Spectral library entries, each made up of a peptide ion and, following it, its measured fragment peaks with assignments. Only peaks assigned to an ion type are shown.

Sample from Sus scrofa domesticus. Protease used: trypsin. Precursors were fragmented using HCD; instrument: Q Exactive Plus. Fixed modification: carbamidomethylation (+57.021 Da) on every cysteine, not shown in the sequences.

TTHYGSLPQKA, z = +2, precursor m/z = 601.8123
110.071 999 H immonium
136.076 299 Y immonium
201.123 220 y2-NH3
218.149 805 y2
322.150 429 b3-H2O
340.160 470 b3
354.213 454 internal PQK
426.236 151 y4-NH3
443.260 703 y4
500.763 512 y9^2
503.222 247 b4
629.266 316 b6-H2O
647.275 266 b6
700.395 440 y7
742.348 692 b7-H2O
760.361 592 b7
863.456 861 y8
985.467 361 b9
Probability: 99%

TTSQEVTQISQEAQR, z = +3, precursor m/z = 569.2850
101.071 179 Q immonium
175.108 142 a2
175.119 146 y1
185.092 40 b2-H2O
201.124 48 internal VT
203.102 170 b2
212.103 60 internal TQ-H2O
216.098 177 internal SQ
230.113 143 internal TQ
258.108 43 internal QE
272.123 29 b3-H2O
286.151 41 y2-NH3
303.177 60 y2
345.140 128 internal SQE
351.164 45 y6-NH3^2
374.215 183 y3
400.182 34 b4-H2O
444.208 42 internal SQEV
471.243 44 y8-H2O^2
485.247 29 y4-H2O
503.256 323 y4
529.225 56 b5-H2O
547.236 151 b5
613.305 37 y5-H2O
614.288 78 y5-NH3
628.292 71 b6-H2O
631.315 320 y5
646.304 117 b6
700.335 42 y6-H2O
701.317 62 y6-NH3
718.347 999 y6
729.339 90 b7-H2O
747.349 34 b7
831.430 332 y7
857.396 57 b8-H2O
875.409 88 b8
942.458 45 y8-NH3
959.484 58 y8
1060.534 69 y9
Probability: 99%